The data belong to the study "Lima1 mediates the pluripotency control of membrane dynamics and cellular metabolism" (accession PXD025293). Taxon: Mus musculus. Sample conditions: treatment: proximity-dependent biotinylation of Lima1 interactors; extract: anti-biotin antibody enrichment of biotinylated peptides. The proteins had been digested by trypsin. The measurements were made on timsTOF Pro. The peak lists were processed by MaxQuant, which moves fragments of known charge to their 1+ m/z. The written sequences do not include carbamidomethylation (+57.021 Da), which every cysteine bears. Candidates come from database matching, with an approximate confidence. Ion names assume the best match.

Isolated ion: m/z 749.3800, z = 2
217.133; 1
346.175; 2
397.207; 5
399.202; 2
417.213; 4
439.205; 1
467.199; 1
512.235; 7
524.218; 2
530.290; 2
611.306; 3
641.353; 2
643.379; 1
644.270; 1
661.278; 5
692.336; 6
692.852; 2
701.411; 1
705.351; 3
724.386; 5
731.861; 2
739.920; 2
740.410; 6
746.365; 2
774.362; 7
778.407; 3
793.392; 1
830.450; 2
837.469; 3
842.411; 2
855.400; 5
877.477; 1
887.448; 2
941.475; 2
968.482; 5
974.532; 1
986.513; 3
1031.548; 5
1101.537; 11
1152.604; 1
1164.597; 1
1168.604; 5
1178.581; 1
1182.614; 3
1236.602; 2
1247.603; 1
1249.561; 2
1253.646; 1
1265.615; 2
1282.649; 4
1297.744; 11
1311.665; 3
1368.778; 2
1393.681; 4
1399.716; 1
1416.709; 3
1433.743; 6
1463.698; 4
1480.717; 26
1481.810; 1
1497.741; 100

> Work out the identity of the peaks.
* 397.207 = y(3)
* 439.205 = a(4)
* 467.199 = b(4)
* 512.235 = y(4)
* 524.218 = b(5)
* 611.306 = y(5)
* 661.278 = b(6)
* 724.386 = y(6)
* 746.365 = a(7)
* 774.362 = b(7)
* 837.469 = y(7)
* 887.448 = b(8)
* 974.532 = y(8)
* 986.513 = b(9)
* 1031.548 = y(9)
* 1101.537 = b(10)
* 1168.604 = y(10)
* 1265.615 = y(11)-NH3
* 1282.649 = y(11)
* 1497.741 = prec

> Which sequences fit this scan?
1) NTNHGHILVDYSK 0.99

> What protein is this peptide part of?
Glucose-6-phosphate isomerase (Gpi, P06745), residues 45 to 57; number of other genes with the same peptide: 1.

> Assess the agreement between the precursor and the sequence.
The calculated m/z is 749.3759, so the error is +5.5 ppm.

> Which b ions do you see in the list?
b4, b5, b6, b7, b8, b9 and b10.